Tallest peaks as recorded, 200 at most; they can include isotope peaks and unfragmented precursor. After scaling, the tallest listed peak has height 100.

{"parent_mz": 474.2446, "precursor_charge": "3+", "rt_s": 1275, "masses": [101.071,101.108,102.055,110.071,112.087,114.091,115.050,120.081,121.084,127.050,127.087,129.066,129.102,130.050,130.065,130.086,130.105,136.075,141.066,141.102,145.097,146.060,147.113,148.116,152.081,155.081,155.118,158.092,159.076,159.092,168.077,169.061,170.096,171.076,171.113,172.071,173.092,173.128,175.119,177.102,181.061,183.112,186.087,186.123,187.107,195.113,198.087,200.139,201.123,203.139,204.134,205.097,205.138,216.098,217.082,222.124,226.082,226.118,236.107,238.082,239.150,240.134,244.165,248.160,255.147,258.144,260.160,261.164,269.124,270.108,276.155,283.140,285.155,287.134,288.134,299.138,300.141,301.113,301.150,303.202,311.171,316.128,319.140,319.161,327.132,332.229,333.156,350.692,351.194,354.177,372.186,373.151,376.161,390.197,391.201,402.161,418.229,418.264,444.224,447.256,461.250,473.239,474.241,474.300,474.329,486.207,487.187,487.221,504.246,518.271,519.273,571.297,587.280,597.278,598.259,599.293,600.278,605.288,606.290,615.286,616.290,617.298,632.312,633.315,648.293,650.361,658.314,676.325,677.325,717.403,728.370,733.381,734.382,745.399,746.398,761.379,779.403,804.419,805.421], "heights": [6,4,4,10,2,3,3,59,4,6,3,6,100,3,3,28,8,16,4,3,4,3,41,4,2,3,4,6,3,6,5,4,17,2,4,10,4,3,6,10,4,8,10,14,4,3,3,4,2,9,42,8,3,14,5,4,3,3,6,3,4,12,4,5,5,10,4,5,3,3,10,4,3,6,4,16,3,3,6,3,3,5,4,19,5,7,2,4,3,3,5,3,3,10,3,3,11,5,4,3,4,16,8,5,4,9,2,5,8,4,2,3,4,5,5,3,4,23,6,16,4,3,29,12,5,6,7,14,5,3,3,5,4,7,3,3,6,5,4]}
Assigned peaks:
ion	m/z
y1	147.11
y2	204.13
y3	319.16
y4	390.20
y6	605.29
y7	676.33
b4	461.25
b5	518.27
b6	632.31
b7	745.40
y1-H2O	129.10
y1-NH3	130.09
y2-H2O	186.12
y2-NH3	187.11
y3-H2O	301.15
y4-H2O	372.19
y6-H2O	587.28
y7-H2O	658.31
b2-H2O	239.15
b2-NH3	240.13
b2-H2O 2+	120.08
b4-NH3	444.22
b4-H2O 2+	222.12
b6-NH3	615.29
b7-NH3	728.37
a1	101.11
a7	717.40
parent 3+	474.24
internal AT-CO	145.10
internal AT-H2O	155.08
internal QG-CO	158.09
internal GN	172.07
internal AT	173.09
internal GF-CO	177.10
internal QG	186.09
internal TN-H2O	198.09
internal GF	205.10
internal TN	216.10
internal ATN-H2O	269.12
internal GNI	285.16
internal ATN	287.13
internal NAD	301.11
internal FGN	319.14
internal QGF	333.16
internal GFGN	376.16
internal TNAD	402.16
Q immonium	101.07
y1 isotope	148.12
y2 isotope	205.14
y4 isotope	391.20
b5 isotope	519.27
y6 isotope	606.29
b6-NH3 isotope	616.29
b6-NH3 2nd isotope	617.30
b6 isotope	633.32
y7 isotope	677.33
b7 isotope	746.40
Best candidate: KQGFGNIATNADGK (99%)
Chemical formula: C60H97N19O21 | Monoisotopic mass: 1419.7106 Da | Precursor error: +0.9 ppm | Explained intensity: 60% | Bond coverage: 9 of 13 | From protein: Fibrinogen beta chain (FGB, F6PH38) | Precursor neutral mass: 1419.712 Da | Termini: one end was not made by the enzyme

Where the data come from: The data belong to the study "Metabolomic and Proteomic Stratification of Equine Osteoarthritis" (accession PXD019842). The sample comes from Equus caballus. Experimental condition: material: synovial fluid; extract: ProteoMiner depleted. Protein cleavage by trypsin. MS instrument: Q Exactive.